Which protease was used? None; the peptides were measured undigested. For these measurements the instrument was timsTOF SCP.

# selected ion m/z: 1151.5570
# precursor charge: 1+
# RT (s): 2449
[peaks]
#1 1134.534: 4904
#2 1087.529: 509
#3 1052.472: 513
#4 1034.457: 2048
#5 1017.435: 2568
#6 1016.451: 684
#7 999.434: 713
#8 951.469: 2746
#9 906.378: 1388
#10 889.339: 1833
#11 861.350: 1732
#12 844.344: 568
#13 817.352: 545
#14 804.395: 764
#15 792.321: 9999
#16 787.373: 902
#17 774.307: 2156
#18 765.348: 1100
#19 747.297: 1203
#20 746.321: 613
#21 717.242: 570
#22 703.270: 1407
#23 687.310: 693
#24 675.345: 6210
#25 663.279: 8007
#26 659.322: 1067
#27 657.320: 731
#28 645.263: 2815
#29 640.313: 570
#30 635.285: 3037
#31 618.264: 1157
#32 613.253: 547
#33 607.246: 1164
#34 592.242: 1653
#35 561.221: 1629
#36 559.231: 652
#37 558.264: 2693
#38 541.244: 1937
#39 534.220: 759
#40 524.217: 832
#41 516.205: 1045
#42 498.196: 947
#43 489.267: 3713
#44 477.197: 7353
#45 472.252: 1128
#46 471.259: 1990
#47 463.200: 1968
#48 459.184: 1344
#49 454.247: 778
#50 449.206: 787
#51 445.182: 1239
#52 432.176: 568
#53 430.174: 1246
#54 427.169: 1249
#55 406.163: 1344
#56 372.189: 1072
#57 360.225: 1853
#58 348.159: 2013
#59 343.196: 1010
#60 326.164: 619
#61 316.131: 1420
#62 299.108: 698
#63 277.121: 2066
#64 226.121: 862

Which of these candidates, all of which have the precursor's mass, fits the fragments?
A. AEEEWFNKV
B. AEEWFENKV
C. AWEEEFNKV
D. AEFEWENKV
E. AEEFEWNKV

D
In terms of matched b and y ions, the counts are 7 for A, 8 for B, 7 for C, 11 for D and 7 for E.

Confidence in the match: 0.99
Peaks accounted for: EF internal = 277.121 | EW internal = 316.131 | b3 = 348.159 | y3 = 360.225 | ENK internal = 372.189 | EFE internal = 406.163 | WEN internal = 430.174 | FEW-H2O internal = 445.182 | a4 = 449.206 | b4-H2O = 459.184 | FEW internal = 463.200 | y4-H2O = 471.259 | y4-NH3 = 472.252 | b4 = 477.197 | y4 = 489.267 | WENK internal = 558.264 | EFEW internal = 592.242 | a5 = 635.285 | b5-H2O = 645.263 | y5-H2O = 657.320 | b5 = 663.279 | y5 = 675.345 | b6-H2O = 774.307 | y6-NH3 = 787.373 | b6 = 792.321 | y6 = 804.395 | b7-NH3 = 889.339 | b7 = 906.378 | y7 = 951.469 | b8-H2O = 1016.451 | b8-NH3 = 1017.435 | b8 = 1034.457 | precursor-NH3 = 1134.534